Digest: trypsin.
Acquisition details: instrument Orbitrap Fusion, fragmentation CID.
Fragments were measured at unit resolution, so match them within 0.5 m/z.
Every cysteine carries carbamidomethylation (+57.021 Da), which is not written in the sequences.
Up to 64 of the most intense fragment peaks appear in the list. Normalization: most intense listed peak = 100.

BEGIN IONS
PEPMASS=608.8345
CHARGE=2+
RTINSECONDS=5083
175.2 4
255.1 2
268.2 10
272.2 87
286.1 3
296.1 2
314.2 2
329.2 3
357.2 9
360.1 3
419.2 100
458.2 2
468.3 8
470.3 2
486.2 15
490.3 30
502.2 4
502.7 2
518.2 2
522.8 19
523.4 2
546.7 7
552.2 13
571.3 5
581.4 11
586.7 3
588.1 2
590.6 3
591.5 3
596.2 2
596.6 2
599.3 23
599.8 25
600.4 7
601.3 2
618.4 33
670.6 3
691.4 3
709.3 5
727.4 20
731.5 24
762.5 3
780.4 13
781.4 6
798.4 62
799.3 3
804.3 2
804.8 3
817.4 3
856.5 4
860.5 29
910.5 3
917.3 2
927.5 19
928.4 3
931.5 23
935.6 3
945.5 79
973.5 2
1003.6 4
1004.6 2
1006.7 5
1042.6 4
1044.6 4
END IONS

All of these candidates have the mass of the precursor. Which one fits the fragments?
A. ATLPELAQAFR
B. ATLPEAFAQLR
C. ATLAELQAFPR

Answer: C

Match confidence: 99%
Assignments: 175.2 y(1), 255.1 y(2)-NH3, 268.2 b(3)-H2O, 272.2 y(2), 286.1 b(3), 329.2 a(4), 357.2 b(4), 419.2 y(3), 468.3 b(5)-H2O, 486.2 b(5), 490.3 y(4), 522.8 y(9)++, 571.3 a(6), 581.4 b(6)-H2O, 599.3 b(6), 599.8 prec-H2O++, 618.4 y(5), 709.3 b(7)-H2O, 727.4 b(7), 731.5 y(6), 780.4 b(8)-H2O, 798.4 b(8), 799.3 b(8) iso1, 860.5 y(7), 927.5 b(9)-H2O, 931.5 y(8), 945.5 b(9), 1042.6 b(10), 1044.6 y(9)